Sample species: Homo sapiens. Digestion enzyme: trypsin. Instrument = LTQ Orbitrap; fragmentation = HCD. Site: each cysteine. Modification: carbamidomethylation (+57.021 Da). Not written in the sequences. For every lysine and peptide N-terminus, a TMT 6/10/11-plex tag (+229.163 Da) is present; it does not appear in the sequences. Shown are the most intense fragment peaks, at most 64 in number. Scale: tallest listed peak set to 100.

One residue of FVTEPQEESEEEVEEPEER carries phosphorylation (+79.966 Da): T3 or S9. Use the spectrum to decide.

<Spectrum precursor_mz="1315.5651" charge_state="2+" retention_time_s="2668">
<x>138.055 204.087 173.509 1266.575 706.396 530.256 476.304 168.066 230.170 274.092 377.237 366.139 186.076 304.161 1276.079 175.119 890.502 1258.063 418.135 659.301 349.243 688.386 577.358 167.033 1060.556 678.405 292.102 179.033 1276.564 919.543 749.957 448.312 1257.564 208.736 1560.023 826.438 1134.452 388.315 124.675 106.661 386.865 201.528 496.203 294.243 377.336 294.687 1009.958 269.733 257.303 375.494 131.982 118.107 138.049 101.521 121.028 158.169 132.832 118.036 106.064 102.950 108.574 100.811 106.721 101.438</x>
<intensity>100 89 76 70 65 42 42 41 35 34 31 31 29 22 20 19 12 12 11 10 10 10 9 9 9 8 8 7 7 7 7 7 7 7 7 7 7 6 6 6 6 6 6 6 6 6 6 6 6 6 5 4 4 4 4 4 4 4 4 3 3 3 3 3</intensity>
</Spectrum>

ion(s): b3 at 577.358, b4 at 706.396 and b7 at 1060.556 | fits: S9 | does not fit: T3. Site: S9. Peptide: FVTEPQEES[Phospho]EEEVEEPEER.

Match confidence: high
Assigned peaks:
y1 175.119
tag ion 230.170
y2 304.161
a1 349.243
b1 377.237
a2 448.312
b2 476.304
y4 530.256
b3 577.358
y5 659.301
a4 678.405
b4-H2O 688.386
b4 706.396
b7 1060.556
precursor-H3PO4++ 1266.575